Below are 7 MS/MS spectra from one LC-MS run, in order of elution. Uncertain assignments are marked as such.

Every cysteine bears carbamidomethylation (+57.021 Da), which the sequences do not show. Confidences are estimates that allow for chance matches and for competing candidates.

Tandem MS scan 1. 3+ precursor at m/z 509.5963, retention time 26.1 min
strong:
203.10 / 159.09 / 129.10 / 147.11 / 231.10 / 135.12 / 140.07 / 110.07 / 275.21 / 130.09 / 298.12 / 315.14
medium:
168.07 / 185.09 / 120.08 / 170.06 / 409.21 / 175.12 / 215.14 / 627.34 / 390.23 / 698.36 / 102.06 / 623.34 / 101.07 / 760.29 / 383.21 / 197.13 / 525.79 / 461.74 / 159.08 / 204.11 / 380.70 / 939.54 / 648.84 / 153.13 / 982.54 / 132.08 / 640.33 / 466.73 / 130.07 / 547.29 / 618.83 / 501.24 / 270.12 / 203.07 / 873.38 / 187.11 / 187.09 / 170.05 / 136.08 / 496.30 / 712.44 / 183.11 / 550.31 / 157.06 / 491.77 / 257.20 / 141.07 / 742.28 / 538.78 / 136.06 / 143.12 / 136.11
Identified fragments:
  101.07 imm(Q)
  102.06 imm(E)
  110.07 imm(H)
  129.10 y1-H2O
  130.09 y1-NH3
  147.11 y1
  159.09 imm(W)
  187.11 y3-NH3^2
  203.10 a2
  231.10 b2
  257.20 y2-H2O
  275.21 y2
  390.23 y3
  491.77 y8^2
  547.29 y9-NH3^2
  640.33 y10-NH3^2
  648.84 y10^2
  982.54 y8
Matches: {"TEWQLNAHR(cit)DKK": 0.35, "other": 0.65}

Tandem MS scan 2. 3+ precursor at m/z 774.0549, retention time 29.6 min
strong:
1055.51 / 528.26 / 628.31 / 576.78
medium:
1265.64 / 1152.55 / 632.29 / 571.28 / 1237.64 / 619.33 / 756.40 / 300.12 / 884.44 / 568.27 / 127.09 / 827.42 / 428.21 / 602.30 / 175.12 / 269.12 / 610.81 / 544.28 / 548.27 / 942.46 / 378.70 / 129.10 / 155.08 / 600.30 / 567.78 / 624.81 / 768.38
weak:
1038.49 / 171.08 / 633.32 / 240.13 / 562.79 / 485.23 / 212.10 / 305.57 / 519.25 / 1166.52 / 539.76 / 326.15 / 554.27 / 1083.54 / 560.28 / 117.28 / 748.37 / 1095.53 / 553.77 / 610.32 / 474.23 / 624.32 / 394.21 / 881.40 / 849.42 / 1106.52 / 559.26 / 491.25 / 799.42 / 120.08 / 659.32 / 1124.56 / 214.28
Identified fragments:
  120.08 imm(F)
  127.09 a2
  155.08 b2
  171.08 int. P(ox)G
  175.12 y1
  212.10 int. PN
  269.12 int. GPN
  300.12 int. P(ox)GE
  326.15 int. GPNG
  378.70 y7^2
  428.21 int. P(ox)GEK
  474.23 y4
  485.23 int. P(ox)GEKG
  491.25 b11^2
  519.25 y10-H2O^2
  528.26 y10^2
  548.27 b12^2
  567.78 b13-H2O^2
  568.27 b13-NH3^2
  571.28 y5
  576.78 b13^2
  624.32 b14-H2O^2
  624.81 b14-NH3^2
  628.31 y6
  633.32 b14^2
  659.32 b7
  756.40 y7
  768.38 precursor-NH3^3
  799.42 a9
  827.42 b9
  884.44 b10
  942.46 y9
  1038.49 y10-NH3
  1055.51 y10
  1083.54 y22^2
  1095.53 b12
  1124.56 a13
  1152.55 b13
  1237.64 a14
  1265.64 b14
Matches: {"GPSGFRGPAGPNGIP(ox)GEKGPP(ox)GER": 0.75, "other": 0.25}

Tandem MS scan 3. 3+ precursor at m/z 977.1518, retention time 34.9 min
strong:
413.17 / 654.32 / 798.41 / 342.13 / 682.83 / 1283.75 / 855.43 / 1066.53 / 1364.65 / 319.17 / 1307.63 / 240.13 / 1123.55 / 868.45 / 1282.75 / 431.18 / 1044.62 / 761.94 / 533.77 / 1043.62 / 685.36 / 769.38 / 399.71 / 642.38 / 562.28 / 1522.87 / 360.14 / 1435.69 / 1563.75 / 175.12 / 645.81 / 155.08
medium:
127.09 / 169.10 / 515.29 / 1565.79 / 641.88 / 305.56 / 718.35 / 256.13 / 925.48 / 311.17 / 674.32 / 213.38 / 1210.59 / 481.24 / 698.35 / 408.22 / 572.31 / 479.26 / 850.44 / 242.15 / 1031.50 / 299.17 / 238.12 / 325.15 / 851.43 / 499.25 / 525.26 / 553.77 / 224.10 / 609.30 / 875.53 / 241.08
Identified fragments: none
Matches: no peptide assigned

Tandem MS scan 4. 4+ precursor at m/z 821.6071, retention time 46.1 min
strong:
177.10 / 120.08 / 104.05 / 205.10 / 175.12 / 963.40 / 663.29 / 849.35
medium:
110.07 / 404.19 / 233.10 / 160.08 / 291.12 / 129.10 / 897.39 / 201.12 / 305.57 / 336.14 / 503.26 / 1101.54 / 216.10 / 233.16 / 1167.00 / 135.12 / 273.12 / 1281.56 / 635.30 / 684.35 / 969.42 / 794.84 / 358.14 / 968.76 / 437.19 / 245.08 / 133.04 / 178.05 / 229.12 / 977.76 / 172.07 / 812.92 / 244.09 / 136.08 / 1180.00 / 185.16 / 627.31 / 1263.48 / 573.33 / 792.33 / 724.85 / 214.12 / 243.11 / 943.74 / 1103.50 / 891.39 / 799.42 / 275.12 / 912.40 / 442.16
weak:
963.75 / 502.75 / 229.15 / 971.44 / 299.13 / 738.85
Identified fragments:
  104.05 imm(M)
  110.07 imm(H)
  120.08 imm(F)
  133.04 imm(C(cam))
  172.07 int. NG
  175.12 y1
  177.10 a2
  201.12 int. DI-CO
  205.10 b2
  214.12 int. VN
  229.12 int. DI
  233.10 int. MT
  244.09 int. N(deam)GA
  245.08 int. DE
  273.12 y2-NH3
  336.14 b3
  404.19 y3
  437.19 b4
  503.26 y4
  663.29 y5
  792.33 y6
  849.35 y7
  963.40 y8
Matches: {"GFMTN(deam)GADIDECKVIHDVCRNGECVNDR with an M+1 precursor": 0.70, "GFMTNGADIDECKVIHDVCRN(deam)GECVNDR with an M+1 precursor": 0.15}

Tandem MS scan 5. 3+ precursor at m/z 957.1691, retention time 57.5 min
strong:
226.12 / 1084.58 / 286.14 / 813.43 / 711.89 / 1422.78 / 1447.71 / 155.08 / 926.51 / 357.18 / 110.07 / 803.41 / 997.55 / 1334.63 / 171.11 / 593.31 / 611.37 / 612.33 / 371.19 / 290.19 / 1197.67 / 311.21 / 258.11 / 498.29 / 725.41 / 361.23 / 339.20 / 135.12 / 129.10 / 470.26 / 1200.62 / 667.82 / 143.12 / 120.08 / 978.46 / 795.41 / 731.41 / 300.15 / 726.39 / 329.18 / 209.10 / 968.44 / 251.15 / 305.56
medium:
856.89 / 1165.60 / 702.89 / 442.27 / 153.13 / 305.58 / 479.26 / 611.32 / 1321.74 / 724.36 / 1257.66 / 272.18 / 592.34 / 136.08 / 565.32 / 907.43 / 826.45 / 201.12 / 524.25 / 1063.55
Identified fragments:
  110.07 imm(H)
  135.12 y1-H2O
  143.12 a2
  153.13 y1
  155.08 int. PG
  171.11 b2
  201.12 int. LS
  209.10 int. HA
  226.12 int. PGA
  251.15 int. HL
  258.11 int. ADA
  272.18 y2-H2O
  286.14 b3
  290.19 y2
  300.15 int. DAL
  329.18 a4
  339.20 int. LPGA
  357.18 b4
  361.23 y3
  371.19 int. ADAL
  442.27 a5
  470.26 b5
  498.29 y4
  611.37 y5
  667.82 b14^2
  702.89 y14-H2O^2
  711.89 y14^2
  724.36 b15^2
  813.43 y7
  926.51 y8
  997.55 y9
  1063.55 b23-H2O^2
  1084.58 y10
  1197.67 y11
  1200.62 y24^2
  1334.63 b14
  1422.78 y14
  1447.71 b15
Matches: {"VADALANAAGHLDDLPGALSALSDLHAHK(+6)": 0.99}

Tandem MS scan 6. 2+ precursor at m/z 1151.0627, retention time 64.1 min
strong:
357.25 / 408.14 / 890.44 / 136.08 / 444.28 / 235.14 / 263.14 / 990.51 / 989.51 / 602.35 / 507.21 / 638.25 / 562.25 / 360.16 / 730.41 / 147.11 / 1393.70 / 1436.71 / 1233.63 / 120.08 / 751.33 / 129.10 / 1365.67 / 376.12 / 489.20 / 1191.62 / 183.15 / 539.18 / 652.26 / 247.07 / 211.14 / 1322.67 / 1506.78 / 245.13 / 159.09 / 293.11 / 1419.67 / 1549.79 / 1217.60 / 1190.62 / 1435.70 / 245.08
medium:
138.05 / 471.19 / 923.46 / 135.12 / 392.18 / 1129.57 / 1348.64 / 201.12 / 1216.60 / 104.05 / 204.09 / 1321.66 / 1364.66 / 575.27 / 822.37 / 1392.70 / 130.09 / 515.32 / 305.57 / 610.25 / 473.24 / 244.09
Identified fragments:
  104.05 imm(M)
  129.10 y1-H2O
  130.09 y1-NH3
  136.08 imm(Y)
  147.11 y1
  183.15 int. PL-CO
  211.14 int. PL
  235.14 a2
  245.08 int. ED
  245.13 b2-H2O
  247.07 int. DM
  263.14 b2
  293.11 int. YE
  357.25 y3
  360.16 int. DMI
  376.12 int. EDM
  392.18 b3
  408.14 int. YED
  444.28 y4
  473.24 int. DMIL
  489.20 b4-H2O
  507.21 b4
  515.32 y5
  539.18 int. YEDM
  602.35 y6
  610.25 a5
  638.25 b5
  730.41 y8
  751.33 b6
  890.44 y9
  989.51 y10
  990.51 y10 isotope
Matches: {"VYEDMILAMSRVCGASASPLK with an M+3 precursor": 0.90}

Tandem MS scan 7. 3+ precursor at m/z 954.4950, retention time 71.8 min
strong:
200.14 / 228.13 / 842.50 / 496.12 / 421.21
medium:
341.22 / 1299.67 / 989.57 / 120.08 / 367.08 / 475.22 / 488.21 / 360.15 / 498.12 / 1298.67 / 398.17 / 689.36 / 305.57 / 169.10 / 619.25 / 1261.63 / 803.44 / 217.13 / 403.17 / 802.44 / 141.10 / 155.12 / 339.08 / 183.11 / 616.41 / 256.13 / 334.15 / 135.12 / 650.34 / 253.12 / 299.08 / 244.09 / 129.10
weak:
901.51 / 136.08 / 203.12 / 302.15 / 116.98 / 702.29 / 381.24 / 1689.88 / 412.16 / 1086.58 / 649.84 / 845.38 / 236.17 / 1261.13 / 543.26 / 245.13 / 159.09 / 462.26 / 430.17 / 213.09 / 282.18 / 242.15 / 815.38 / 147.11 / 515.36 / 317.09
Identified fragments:
  120.08 imm(F)
  135.12 y1-H2O
  200.14 a2
  217.13 int. PF-CO
  228.13 b2
  236.17 int. TK(+6)
  244.09 int. DQ
  245.13 int. PF
  341.22 b3
  360.15 int. PFD
  381.24 y3
  462.26 int. PETK(+6)
  488.21 int. PFDQ
  515.36 y4
  616.41 y5
  619.25 int. PFDQM
  842.50 y7
  989.57 y8
  1261.13 y21^2
  1261.63 y21^2 isotope
Matches: {"NIIPFDQMTIDDLNEIFPETK(+6)LDK(+6)": 0.90}

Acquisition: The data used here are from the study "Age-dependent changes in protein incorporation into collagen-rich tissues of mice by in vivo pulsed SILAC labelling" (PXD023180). The sample was taken from Mus musculus. Protein cleavage by trypsin. Fragmentation by HCD.